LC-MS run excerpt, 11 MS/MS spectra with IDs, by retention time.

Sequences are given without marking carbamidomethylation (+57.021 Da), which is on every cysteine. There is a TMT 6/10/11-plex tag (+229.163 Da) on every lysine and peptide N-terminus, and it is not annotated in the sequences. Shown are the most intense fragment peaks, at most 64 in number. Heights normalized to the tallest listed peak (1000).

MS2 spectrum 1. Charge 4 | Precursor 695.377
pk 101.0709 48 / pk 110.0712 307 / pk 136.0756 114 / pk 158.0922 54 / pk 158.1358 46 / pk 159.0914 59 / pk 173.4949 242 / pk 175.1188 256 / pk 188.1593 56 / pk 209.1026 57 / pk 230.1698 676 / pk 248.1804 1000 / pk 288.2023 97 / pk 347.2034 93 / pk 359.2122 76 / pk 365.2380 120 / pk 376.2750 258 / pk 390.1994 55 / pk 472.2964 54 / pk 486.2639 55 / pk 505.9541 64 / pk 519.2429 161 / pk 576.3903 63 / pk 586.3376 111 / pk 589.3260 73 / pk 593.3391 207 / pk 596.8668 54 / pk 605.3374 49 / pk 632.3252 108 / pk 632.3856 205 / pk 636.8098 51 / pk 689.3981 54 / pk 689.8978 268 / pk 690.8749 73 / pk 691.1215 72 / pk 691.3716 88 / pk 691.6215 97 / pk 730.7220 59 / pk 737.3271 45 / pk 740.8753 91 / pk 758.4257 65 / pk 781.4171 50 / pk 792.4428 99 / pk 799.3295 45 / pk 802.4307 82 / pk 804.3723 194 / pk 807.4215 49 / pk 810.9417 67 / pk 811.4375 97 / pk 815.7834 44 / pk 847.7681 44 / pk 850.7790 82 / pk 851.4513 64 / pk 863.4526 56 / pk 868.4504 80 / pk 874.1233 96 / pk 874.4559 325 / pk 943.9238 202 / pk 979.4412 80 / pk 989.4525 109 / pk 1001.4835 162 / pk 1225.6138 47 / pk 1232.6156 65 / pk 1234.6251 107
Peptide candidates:
1. ELNWNDSKKEEELETAR, probable
PTMs: only the fixed ones | Theoretical neutral mass: 2777.4804 Da
Peak annotations: tag ion 230.1698; y(1) 175.1188; y(11)+++ 593.3391; b(6) 1001.4835; b(3) 586.3376; prec-NH3++++ 2nd isotope 691.6215; b(14)+++ 811.4375; y(3) 347.2034; prec-NH3++++ isotope 691.3716; b(5)-H2O 868.4504; b(1) 359.2122; prec-H2O++++ 690.8749; y(5) 589.3260; prec-NH3++++ 691.1215; b(12)+++ 730.7220; immonium W 159.0914; y(1)-NH3 158.0922; b(2) 472.2964; y(16)+++ 807.4215

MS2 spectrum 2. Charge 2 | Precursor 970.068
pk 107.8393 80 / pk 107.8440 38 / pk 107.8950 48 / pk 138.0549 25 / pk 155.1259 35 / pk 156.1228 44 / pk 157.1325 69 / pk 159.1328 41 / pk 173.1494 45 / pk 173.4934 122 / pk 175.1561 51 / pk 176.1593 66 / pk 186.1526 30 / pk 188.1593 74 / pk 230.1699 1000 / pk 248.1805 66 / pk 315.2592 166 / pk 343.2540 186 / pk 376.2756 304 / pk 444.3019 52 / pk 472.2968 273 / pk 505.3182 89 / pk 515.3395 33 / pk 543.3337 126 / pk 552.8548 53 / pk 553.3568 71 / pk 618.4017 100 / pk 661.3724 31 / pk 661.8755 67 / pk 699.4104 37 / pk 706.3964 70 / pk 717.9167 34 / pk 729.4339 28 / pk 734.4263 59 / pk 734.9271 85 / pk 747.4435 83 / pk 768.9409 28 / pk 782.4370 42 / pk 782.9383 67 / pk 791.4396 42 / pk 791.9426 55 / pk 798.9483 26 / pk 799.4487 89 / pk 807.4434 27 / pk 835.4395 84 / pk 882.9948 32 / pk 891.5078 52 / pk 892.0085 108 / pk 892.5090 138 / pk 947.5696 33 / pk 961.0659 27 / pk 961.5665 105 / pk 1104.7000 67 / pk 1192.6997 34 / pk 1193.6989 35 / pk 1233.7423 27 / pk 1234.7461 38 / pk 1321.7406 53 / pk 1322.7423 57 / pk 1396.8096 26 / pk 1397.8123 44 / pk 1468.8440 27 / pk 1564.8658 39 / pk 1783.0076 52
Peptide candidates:
1. IEAYEKELEK, confident
PTMs: only the fixed ones | Theoretical neutral mass: 1938.1282 Da
Peak annotations: tag ion 230.1699; y(1) 376.2756; b(2) 472.2968; b(1) 343.2540; a(1) 315.2592; b(3) 543.3337; prec-NH3++ 961.5665; y(3) 618.4017; y(2) 505.3182; y(8)++ isotope 734.9271; b(5) 835.4395; y(4) 747.4435; y(5)++ isotope 553.3568; b(4) 706.3964; b(9)++ isotope 782.9383; y(5) 1104.7000; y(8)++ 734.4263; b(7) isotope 1322.7423; y(5)++ 552.8548; b(7) 1321.7406; a(2) 444.3019; y(7) isotope 1397.8123; b(9)++ 782.4370; y(6) isotope 1234.7461; b(6) isotope 1193.6989; b(8)++ 717.9167; b(6) 1192.6997; a(3) 515.3395; b(7)++ 661.3724; y(4)-H2O 729.4339; a(5) 807.4434; prec-H2O++ 961.0659; y(6) 1233.7423; y(7) 1396.8096; y(9)++ 798.9483

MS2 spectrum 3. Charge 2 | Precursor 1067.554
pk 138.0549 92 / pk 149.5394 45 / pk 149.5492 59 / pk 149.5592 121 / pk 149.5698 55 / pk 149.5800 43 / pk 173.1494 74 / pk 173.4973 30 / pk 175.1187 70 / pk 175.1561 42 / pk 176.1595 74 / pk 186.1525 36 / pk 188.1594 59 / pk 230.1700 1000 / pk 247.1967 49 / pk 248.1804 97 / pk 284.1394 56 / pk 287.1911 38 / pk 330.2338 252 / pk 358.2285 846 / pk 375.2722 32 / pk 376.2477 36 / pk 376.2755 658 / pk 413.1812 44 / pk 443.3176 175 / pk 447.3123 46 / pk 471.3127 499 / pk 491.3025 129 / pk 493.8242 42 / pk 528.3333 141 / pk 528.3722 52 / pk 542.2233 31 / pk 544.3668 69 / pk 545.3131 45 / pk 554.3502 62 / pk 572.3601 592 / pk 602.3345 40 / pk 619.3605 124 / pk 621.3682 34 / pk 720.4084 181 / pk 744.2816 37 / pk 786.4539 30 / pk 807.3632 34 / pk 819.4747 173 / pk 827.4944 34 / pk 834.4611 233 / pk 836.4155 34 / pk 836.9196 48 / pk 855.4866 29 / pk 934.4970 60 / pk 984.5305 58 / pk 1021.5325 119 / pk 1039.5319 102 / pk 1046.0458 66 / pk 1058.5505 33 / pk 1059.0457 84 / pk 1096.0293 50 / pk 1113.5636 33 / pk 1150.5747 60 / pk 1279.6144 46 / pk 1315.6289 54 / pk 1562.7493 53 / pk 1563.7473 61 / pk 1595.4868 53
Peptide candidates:
1. QITPWEESDVTQDK, confident
PTMs: only the fixed ones | Theoretical neutral mass: 2133.0996 Da
Peak annotations: tag ion 230.1700; b(1) 358.2285; y(1) 376.2755; b(3) 572.3601; b(2) 471.3127; a(1) 330.2338; y(4) 720.4084; a(2) 443.3176; y(5) 819.4747; y(2) 491.3025; y(3) 619.3605; y(7) 1021.5325; prec-NH3++ 1059.0457; a(3) 544.3668; b(3)-H2O 554.3502; y(11) isotope 1563.7473; y(6) 934.4970; y(8) 1150.5747; b(6) 984.5305; int(PW) 284.1394; b(9) 1315.6289; y(11) 1562.7493; y(9) 1279.6144; int(PWE) 413.1812; y(3)-NH3 602.3345; int(PWEESD) 744.2816; a(5) 827.4944; b(7) 1113.5636; prec-H2O++ 1058.5505; int(PWEE) 542.2233; b(5) 855.4866

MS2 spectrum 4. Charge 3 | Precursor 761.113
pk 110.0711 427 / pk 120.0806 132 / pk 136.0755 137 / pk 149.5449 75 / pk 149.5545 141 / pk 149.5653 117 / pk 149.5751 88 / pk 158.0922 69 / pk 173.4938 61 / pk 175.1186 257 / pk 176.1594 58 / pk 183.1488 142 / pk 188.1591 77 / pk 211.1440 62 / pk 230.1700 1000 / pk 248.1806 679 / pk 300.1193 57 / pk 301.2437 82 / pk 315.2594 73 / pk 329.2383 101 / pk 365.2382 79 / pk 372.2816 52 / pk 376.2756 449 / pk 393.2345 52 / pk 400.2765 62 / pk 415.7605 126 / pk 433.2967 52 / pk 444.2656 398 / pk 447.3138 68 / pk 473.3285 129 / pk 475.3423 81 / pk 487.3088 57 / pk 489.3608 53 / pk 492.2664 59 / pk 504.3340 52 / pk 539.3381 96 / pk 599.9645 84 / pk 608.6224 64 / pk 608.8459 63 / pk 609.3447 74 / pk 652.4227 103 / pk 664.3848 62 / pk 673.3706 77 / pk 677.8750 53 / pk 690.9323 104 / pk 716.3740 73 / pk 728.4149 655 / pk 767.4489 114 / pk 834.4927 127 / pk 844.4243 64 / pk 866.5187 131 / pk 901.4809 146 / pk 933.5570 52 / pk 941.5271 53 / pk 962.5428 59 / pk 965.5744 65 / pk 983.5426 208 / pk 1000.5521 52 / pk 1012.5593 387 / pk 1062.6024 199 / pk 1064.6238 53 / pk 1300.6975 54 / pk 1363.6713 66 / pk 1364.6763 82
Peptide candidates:
1. GISGEIDVNVIARPSAPK, probable
PTMs: only the fixed ones | Theoretical neutral mass: 2280.3207 Da
Peak annotations: tag ion 230.1700; y(1) 376.2756; b(7) 901.4809; y(2) 473.3285; y(11)++ 690.9323; b(5) 673.3706; b(2) 400.2765; b(3) 487.3088; y(16)++ 941.5271; a(2) 372.2816; b(8) 1000.5521

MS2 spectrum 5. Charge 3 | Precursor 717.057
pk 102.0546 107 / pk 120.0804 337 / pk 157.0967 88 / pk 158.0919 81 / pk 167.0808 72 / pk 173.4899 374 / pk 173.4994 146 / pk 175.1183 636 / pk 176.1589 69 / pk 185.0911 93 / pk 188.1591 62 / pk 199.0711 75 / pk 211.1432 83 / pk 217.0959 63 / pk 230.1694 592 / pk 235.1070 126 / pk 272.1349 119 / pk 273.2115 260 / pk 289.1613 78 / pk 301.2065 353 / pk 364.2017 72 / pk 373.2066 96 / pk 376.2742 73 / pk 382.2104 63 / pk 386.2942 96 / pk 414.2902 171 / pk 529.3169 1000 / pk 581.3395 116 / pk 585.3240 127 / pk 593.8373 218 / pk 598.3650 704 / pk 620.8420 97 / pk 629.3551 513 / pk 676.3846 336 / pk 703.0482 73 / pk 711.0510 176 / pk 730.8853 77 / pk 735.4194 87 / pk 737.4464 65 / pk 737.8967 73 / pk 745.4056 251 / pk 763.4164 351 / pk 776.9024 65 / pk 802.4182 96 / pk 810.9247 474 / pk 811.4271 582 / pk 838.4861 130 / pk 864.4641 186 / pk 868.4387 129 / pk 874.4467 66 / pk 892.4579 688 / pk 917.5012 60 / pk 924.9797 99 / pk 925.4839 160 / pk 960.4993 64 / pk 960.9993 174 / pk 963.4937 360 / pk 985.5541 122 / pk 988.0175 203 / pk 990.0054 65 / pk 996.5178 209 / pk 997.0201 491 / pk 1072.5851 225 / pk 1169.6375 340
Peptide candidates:
1. ALDFSEAPSFTRPLVNR, confident
PTMs: only the fixed ones | Theoretical neutral mass: 2148.1530 Da
Peak annotations: b(3) 529.3169; y(5) 598.3650; b(6) 892.4579; y(1) 175.1183; tag ion 230.1694; y(14)++ isotope 811.4271; y(11)++ 629.3551; y(14)++ 810.9247; b(7) 963.4937; b(1) 301.2065; b(5) 763.4164; y(10)-NH3 1169.6375; immonium F 120.0804; b(4) 676.3846; a(1) 273.2115; b(5)-H2O 745.4056; y(9)-NH3 1072.5851; y(10)++ 593.8373; b(16)++ 988.0175; a(6) 864.4641; prec-H2O+++ 711.0510; b(2) 414.2902; y(16)++ isotope 925.4839; y(7)-NH3 838.4861; y(15)++ 868.4387; y(10)-NH3++ 585.3240; int(FS) 235.1070; y(8)-NH3 985.5541; y(2)-NH3 272.1349; y(5)-NH3 581.3395; immonium E 102.0546; y(16)++ 924.9797; y(11)-NH3++ 620.8420; y(14)-NH3++ 802.4182; a(2) 386.2942; int(PS) 185.0911; int(PS-CO) 157.0967; a(5) 735.4194; int(PL) 211.1432; y(1)-NH3 158.0919; y(2) 289.1613; int(PS-H2O) 167.0808; b(6)-H2O 874.4467; y(6)-NH3 737.4464; int(FS-H2O) 217.0959

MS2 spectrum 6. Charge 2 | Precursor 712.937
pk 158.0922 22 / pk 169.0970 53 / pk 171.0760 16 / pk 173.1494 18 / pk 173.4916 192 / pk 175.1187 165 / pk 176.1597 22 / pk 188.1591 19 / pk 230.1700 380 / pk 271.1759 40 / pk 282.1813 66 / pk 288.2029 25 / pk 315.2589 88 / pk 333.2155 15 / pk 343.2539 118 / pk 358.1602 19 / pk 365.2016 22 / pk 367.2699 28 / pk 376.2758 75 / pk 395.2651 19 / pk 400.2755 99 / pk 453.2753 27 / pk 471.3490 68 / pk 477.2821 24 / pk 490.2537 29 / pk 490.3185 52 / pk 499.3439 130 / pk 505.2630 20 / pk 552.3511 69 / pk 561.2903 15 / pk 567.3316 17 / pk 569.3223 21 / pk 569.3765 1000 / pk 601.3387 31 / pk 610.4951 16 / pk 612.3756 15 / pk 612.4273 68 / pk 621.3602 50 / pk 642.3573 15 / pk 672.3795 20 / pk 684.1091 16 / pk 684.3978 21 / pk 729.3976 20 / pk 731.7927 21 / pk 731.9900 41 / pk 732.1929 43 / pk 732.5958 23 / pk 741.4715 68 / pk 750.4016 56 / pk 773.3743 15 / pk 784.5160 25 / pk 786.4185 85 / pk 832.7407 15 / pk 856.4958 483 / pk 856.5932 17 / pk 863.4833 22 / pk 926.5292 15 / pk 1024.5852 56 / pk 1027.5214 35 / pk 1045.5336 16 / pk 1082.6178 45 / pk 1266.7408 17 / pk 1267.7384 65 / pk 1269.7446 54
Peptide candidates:
1. LGVIEDPALIR, confident
PTMs: only the fixed ones | Theoretical neutral mass: 1423.8602 Da
Peak annotations: y(5) 569.3765; b(6) 856.4958; tag ion 230.1700; y(1) 175.1187; b(3) 499.3439; b(1) 343.2539; b(2) 400.2755; a(1) 315.2589; y(5)-NH3 552.3511; a(3) 471.3490; b(4) 612.4273; b(5) 741.4715; int(PAL) 282.1813; b(8) 1024.5852; int(PA) 169.0970; y(10) 1082.6178; y(2)-NH3 271.1759; y(2) 288.2029; y(1)-NH3 158.0922; y(6) 684.3978; int(PALI) 395.2651; int(IED) 358.1602; y(8) 926.5292

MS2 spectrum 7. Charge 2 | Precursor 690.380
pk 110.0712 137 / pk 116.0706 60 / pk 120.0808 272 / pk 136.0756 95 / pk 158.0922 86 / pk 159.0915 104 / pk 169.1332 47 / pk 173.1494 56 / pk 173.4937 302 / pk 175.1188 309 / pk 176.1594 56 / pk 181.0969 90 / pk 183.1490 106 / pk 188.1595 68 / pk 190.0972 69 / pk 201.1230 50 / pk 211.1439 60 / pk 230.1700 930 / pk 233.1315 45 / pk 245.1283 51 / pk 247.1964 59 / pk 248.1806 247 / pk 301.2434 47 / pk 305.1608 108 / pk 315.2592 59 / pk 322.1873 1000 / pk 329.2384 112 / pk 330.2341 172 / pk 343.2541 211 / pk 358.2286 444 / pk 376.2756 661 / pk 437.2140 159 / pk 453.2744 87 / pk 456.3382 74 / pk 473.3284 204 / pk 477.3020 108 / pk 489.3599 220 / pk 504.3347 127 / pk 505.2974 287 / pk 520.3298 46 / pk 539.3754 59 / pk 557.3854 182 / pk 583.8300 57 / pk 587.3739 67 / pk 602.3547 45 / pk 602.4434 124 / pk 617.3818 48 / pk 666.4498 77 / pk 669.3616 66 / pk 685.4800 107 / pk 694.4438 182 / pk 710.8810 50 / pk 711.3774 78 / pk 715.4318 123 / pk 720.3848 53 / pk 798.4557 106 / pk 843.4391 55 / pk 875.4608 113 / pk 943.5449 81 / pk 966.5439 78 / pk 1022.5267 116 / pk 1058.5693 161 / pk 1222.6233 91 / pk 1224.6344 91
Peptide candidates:
1. QFPILDDFR, confident
PTMs: only the fixed ones | Theoretical neutral mass: 1378.7448 Da
Peak annotations: y(2) 322.1873; tag ion 230.1700; b(1) 358.2286; y(1) 175.1188; b(2) 505.2974; immonium F 120.0808; a(1) 330.2341; b(7) 1058.5693; y(3) 437.2140; b(4) 715.4318; y(8) 1022.5267; y(7) 875.4608; y(2)-NH3 305.1608; a(2) 477.3020; y(1)-NH3 158.0922; b(6) 943.5449; b(3) 602.3547

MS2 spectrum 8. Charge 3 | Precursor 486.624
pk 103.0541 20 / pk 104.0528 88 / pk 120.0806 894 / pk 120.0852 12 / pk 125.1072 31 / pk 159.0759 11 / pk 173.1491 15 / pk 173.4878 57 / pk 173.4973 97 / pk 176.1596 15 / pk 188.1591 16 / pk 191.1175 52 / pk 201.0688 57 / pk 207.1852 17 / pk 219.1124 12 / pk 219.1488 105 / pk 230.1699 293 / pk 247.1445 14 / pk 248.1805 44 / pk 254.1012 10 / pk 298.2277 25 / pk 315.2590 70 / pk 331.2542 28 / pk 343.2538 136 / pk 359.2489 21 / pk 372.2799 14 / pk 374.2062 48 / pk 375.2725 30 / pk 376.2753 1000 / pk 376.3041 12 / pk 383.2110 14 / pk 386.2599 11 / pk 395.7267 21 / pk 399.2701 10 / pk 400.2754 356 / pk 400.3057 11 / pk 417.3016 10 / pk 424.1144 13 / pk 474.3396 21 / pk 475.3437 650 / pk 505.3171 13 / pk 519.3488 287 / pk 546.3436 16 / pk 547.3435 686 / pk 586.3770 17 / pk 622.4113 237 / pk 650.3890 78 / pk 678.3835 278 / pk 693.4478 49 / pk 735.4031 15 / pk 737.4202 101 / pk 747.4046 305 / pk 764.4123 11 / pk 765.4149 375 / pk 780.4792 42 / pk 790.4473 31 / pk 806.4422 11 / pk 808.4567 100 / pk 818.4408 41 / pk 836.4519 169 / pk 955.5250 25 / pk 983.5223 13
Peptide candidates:
1. LGFMSAFVK, confident
PTMs: only the fixed ones | Theoretical neutral mass: 1456.8518 Da
Peak annotations: y(1) 376.2753; immonium F 120.0806; b(3) 547.3435; y(2) 475.3437; b(5) 765.4149; b(2) 400.2754; b(5)-H2O 747.4046; tag ion 230.1699; a(3) 519.3488; b(4) 678.3835; y(3) 622.4113; b(6) 836.4519; b(1) 343.2538; int(FV-CO) 219.1488; a(5) 737.4202; a(6) 808.4567; immonium M 104.0528; a(4) 650.3890; a(1) 315.2590; int(AF-CO) 191.1175; y(4) 693.4478; y(5) 780.4792; b(6)-H2O 818.4408; a(7) 955.5250; y(1)-NH3 359.2489; int(FV) 247.1445; a(2) 372.2799; b(7) 983.5223; int(AF) 219.1124; int(SA) 159.0759

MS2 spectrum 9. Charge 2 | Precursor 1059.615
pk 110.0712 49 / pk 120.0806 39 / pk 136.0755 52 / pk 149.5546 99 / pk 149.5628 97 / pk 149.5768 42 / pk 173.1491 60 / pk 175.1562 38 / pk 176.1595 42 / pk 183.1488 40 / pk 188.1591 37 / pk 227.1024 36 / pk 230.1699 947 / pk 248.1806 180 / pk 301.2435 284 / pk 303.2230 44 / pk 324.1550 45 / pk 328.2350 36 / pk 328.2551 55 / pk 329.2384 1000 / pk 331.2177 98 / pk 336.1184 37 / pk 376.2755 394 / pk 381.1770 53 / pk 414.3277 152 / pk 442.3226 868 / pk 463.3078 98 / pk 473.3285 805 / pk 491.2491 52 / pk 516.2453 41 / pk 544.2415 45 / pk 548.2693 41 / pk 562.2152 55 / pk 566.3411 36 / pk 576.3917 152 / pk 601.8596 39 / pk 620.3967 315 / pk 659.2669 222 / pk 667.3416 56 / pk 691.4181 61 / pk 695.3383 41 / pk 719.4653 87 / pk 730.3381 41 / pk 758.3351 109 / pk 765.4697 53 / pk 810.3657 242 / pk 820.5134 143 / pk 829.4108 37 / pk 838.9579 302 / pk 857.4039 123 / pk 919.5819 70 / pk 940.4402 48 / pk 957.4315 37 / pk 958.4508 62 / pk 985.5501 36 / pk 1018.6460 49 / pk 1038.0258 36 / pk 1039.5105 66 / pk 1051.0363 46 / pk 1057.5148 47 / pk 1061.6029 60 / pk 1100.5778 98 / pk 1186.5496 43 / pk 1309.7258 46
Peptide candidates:
1. VIPPEGYDVVTVFPK, confident
PTMs: only the fixed ones | Theoretical neutral mass: 2117.2178 Da
Peak annotations: b(1) 329.2384; tag ion 230.1699; b(2) 442.3226; y(2) 473.3285; y(1) 376.2755; y(3) 620.3967; y(13)++ 838.9579; a(1) 301.2435; int(PPEGYD) 659.2669; a(2) 414.3277; y(5) 820.5134; b(8) 1100.5778; y(4) 719.4653; y(6) 919.5819; int(PEGYD) 562.2152; int(PPEG) 381.1770; b(5) 765.4697; immonium Y 136.0755; y(7) 1018.6460; int(PPE) 324.1550; int(PPEGY) 544.2415; immonium F 120.0806; int(GYD) 336.1184; int(PE) 227.1024; b(7) 985.5501
Another precursor seems to contribute: TCGFDFTGALEDISK, 2+, precursor 1060.04. Ions: y(2) 463.3078; b(2) 491.2491; b(3) 548.2693; y(3) 576.3917; y(4) 691.4181; b(4) 695.3383; b(5) 810.3657; b(6) 957.4315; y(8) 1061.6029; y(10) 1309.7258

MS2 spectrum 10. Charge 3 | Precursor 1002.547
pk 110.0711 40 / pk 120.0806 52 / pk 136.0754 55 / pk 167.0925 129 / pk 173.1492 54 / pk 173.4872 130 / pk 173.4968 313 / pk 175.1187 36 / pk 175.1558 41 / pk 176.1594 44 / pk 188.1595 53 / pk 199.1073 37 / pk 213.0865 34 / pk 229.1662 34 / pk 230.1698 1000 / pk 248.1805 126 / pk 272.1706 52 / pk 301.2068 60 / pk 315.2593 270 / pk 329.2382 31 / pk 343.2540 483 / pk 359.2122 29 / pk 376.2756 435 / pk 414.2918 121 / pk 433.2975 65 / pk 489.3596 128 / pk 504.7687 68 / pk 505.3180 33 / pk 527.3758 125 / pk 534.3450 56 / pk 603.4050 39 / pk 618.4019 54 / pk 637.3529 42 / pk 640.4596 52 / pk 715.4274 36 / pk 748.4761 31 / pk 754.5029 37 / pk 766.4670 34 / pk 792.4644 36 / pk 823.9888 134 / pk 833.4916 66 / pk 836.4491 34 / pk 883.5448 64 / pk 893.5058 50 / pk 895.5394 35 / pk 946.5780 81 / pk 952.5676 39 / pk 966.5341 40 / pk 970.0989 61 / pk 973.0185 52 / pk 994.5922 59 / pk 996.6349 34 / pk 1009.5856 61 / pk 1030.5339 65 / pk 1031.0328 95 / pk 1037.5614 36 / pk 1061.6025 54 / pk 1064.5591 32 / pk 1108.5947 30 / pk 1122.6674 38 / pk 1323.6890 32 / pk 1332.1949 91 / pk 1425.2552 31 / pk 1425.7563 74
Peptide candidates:
1. LPTMSEDLQDKIDDLSQEIK, probable
PTMs: only the fixed ones | Theoretical neutral mass: 3004.6247 Da
Peak annotations: tag ion 230.1698; b(1) 343.2540; y(1) 376.2756; a(1) 315.2593; y(10)++ 823.9888; y(2) 489.3596; b(14)++ isotope 1031.0328; y(19)++ 1332.1949; y(6) 946.5780; y(5) 833.4916; b(14)++ 1030.5339; y(7) 1061.6025; y(3) 618.4019; b(13)++ 973.0185; y(19)-NH3++ 1323.6890

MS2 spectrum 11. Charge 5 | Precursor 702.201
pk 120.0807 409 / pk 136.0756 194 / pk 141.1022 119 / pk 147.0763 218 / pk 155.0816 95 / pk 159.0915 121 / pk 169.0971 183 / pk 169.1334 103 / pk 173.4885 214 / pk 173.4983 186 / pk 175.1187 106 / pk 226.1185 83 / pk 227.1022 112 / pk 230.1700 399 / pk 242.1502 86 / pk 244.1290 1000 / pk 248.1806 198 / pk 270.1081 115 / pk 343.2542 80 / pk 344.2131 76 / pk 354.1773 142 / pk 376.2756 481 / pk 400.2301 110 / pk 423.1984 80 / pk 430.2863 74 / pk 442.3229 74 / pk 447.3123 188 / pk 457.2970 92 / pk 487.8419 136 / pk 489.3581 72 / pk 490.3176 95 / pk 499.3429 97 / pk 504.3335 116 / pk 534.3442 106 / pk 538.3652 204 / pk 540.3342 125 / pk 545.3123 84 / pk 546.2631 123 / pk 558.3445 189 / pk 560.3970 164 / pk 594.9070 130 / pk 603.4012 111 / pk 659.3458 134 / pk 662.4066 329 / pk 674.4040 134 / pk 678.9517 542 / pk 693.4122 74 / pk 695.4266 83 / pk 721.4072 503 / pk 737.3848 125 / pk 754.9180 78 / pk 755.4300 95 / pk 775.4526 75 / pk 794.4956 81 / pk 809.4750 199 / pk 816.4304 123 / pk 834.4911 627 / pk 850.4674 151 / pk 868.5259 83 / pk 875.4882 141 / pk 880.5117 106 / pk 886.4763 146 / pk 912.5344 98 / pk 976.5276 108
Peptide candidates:
1. IVGYFASGCDPSIMGIGPVPAITGALKK, probable
PTMs: only the fixed ones | Theoretical neutral mass: 3505.9649 Da
Peak annotations: y(9)++ 678.9517; y(1) 376.2756; immonium F 120.0807; tag ion 230.1700; b(4) 662.4066; y(6)++ 538.3652; b(5) 809.4750; immonium Y 136.0756; y(5)++ 487.8419; y(7)++ 594.9070; b(6) 880.5117; b(3) 499.3429; int(GAL) 242.1502; b(1) 343.2542; b(2) 442.3229

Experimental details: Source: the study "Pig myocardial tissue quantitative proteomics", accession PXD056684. This sample is of Sus scrofa domesticus origin. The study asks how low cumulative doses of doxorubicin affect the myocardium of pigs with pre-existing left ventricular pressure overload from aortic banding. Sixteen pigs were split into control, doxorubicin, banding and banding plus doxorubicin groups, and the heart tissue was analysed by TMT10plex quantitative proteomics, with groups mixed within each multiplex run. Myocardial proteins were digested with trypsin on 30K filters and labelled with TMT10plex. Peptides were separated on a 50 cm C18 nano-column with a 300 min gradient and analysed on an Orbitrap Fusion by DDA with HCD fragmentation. Experimental condition: strain: Large White; material: myocardial tissue. Digestion protease: trypsin. Spectra were acquired by HCD fragmentation; the instrument was Orbitrap Fusion.